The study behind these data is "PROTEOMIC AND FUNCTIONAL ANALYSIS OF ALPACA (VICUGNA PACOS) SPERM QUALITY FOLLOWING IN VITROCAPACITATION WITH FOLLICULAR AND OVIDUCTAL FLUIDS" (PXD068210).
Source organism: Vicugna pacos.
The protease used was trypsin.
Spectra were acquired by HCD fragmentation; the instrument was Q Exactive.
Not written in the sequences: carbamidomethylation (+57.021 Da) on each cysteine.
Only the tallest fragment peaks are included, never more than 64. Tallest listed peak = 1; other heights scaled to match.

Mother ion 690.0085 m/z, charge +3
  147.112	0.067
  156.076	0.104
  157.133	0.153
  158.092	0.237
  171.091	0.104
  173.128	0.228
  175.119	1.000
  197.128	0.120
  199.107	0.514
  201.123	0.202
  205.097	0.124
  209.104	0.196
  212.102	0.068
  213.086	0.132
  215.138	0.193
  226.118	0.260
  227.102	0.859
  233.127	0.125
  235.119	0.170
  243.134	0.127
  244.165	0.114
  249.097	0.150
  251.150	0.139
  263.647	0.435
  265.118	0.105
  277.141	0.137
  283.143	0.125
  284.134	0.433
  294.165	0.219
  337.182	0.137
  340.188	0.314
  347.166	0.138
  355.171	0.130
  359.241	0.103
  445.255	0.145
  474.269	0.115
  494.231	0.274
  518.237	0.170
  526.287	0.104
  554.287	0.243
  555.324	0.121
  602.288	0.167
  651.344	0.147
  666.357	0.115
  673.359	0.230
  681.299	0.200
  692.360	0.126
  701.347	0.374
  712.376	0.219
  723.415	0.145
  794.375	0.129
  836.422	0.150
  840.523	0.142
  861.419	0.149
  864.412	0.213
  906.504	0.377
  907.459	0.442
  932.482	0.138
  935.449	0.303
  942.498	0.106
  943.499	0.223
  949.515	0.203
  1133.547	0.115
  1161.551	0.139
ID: RHPYFYAPELLYYAHQ (0.99)
Modifications: none | Elemental formula: C101H134N24O24 | Monoisotopic mass: 2067.0003 Da | Precursor error: +1.6 ppm | Cleavages seen: 11 of 15 | Protein's organism: Vicugna pacos | Termini: one end was not made by the enzyme | Order taken from the database: R1-H2, P3-Y4, P8-E9, H15-Q16
Annotated peaks: 284.134 -> y2, 355.171 -> y3, 518.237 -> y4, 681.299 -> y5, 794.375 -> y6, 907.459 -> y7, 1133.547 -> y9, 294.165 -> b2, 554.287 -> b4, 701.347 -> b5, 864.412 -> b6, 935.449 -> b7, 1161.551 -> b9, 277.141 -> b2-NH3, 526.287 -> a4, 673.359 -> a5, 836.422 -> a6, 340.188 -> internal-PEL